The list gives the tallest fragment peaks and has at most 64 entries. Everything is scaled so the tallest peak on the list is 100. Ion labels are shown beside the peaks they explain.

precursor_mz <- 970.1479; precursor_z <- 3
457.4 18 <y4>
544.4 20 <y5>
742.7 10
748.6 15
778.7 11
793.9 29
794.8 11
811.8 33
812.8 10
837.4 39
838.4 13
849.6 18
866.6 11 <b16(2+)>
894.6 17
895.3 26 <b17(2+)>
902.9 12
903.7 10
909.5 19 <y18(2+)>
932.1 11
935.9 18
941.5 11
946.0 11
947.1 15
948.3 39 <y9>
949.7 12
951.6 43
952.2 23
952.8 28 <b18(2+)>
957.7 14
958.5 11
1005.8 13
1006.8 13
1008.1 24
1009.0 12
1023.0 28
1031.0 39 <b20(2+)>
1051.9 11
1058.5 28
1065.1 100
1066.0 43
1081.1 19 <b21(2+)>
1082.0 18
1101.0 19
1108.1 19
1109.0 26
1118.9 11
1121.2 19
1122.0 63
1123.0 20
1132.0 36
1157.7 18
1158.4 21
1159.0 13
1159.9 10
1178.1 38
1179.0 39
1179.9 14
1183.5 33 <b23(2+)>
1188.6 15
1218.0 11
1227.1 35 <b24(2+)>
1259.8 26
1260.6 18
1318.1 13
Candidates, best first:
* FPFVPGLEGM(ox)GVIEELGDGVTGFSPGQR (probable, 90%)
PTMs: oxidation on M10; Molecular formula: C131H198N32O41S; Precursor mass error: +3.6 ppm; Intensity explained: 20%; Neutral mass: 2907.422 Da; Residues whose order the peaks leave open: F1-M10, G11-L16, G22-F23, P25-R28

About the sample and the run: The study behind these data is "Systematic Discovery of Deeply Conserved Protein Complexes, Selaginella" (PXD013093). The sample is from Selaginella moellendorffii. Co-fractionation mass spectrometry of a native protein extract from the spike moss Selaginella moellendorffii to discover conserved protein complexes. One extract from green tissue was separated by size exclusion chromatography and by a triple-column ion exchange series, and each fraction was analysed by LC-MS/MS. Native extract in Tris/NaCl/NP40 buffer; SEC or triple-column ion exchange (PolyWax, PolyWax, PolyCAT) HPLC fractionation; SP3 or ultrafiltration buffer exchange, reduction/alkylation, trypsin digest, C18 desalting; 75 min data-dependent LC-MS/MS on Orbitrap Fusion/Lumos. Recorded for this sample: run type: fraction series; material: green tissue; extract: native protein extract, size exclusion chromatography; fraction: SEC fraction 26. Cleavage enzyme: trypsin. Measurements were performed with Orbitrap Fusion Lumos as the instrument. Low-resolution MS/MS; allow 0.5 m/z on fragment masses.